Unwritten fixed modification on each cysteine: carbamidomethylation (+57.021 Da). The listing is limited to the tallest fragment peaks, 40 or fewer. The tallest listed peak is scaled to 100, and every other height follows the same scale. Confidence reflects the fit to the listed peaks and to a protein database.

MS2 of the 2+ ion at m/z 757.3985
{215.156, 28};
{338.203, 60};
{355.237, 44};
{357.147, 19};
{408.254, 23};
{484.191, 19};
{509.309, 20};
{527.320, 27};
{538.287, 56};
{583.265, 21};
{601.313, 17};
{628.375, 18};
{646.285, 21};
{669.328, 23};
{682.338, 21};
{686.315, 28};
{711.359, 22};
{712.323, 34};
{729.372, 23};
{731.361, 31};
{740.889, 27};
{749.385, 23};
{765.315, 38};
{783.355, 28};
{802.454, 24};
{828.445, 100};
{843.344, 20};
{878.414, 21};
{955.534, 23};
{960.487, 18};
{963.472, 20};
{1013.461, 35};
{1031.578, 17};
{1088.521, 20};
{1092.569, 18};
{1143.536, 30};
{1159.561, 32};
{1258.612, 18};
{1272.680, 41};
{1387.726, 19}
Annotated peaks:
355.237	b(3)
538.287	b(5)-NH3
601.313	y(5)
669.328	b(6)-NH3
711.359	y(6)-H2O
729.372	y(6)
828.445	y(7)
1088.521	y(9)
1159.561	y(10)
Matches:
#1 QLLAEMVQSHMVK [highly likely, 90%]
Mods: none
Elemental formula: C65H112N18O19S2
Theoretical neutral mass: 1512.7793 Da
Bonds covered: 5 of 12

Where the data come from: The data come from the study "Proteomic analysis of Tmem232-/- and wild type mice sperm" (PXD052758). The sample was prepared from Mus musculus. Recorded for this sample: material: sperm from caudal epididymis; time: 8 weeks old; multiplexed genotypes: Tmem232 knockout and wild type. The digest was prepared with trypsin. What were the spectra measured on? timsTOF Pro. Where isotope peaks gave a fragment's charge, it was converted to its singly charged m/z.